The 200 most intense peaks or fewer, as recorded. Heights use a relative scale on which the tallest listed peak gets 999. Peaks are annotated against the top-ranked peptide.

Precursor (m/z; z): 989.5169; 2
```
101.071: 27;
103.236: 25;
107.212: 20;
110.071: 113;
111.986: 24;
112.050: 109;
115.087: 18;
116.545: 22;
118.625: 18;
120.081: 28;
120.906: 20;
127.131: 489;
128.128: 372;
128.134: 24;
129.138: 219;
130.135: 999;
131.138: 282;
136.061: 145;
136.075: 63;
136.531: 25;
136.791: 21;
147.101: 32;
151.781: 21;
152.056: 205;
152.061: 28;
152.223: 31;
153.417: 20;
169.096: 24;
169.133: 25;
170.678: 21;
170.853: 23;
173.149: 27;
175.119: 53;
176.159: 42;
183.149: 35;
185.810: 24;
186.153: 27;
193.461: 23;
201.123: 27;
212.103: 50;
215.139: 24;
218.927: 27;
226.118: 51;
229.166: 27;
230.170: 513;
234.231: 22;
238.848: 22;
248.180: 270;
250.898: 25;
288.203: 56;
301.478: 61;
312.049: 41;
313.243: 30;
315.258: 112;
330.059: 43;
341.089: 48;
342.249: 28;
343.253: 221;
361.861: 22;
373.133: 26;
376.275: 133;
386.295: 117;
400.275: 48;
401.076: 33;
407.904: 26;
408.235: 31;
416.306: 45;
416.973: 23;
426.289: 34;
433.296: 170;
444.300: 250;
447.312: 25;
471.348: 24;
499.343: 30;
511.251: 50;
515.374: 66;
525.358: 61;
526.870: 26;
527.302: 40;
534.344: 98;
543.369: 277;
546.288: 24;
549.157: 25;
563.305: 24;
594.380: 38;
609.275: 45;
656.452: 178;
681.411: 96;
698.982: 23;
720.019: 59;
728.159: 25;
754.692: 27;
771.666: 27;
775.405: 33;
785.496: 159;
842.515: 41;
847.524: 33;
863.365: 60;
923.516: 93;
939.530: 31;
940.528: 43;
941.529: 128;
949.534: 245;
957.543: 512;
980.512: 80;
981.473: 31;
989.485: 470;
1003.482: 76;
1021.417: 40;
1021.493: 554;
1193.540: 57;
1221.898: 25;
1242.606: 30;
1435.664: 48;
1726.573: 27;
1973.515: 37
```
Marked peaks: 120.081 (imm(F)) | 127.131 (reporter ion) | 128.128 (reporter ion) | 128.134 (reporter ion) | 129.138 (reporter ion) | 130.135 (reporter ion) | 131.138 (reporter ion) | 136.075 (imm(Y)) | 201.123 (int(TV)) | 230.170 (cleaved tag) | 315.258 (a1) | 341.089 (int(PY(ph))) | 343.253 (b1) | 376.275 (y1) | 416.306 (a2) | 426.289 (b2-H2O) | 433.296 (y2) | 444.300 (b2) | 511.251 (y6++) | 515.374 (a3) | 525.358 (b3-H2O) | 534.344 (y3) | 543.369 (b3) | 656.452 (b4) | 681.411 (y4) | 785.496 (b5) | 842.515 (b6) | 939.530 (b7-H2O) | 940.528 (prec-H3PO4++) | 957.543 (b7) | 980.512 (prec-H2O++) | 1003.482 (y6-H2O) | 1021.493 (y6) | 1193.540 (y8) | 1435.664 (y10)
Top candidate: (tmt)-LTVLEGDPY(ph)FTGK(tmt) (confidence 99%)
Mods: a TMT 6/10/11-plex tag on the N-terminus, phosphorylation on Y9 and a TMT 6/10/11-plex tag on K13
Elemental formula: C83[13C]8H143N16[15N]2O28P
Monoisotopic mass: 1977.0266 Da
Mass error: -3.7 ppm
Share of listed intensity explained: 61%
Bond coverage: 11 of 12
Protein: Titin (TTN, Q8WZ42)
Position in protein: 12938-12950

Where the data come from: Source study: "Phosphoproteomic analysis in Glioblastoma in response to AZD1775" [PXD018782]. Species: Homo sapiens. Conditions of this sample: strain: patient-derived xenograft line GBM12; material: glioblastoma xenograft tumour tissue; health: glioblastoma; method: TMT5plex labelling. The digestion used trypsin. Ions fragmented via HCD.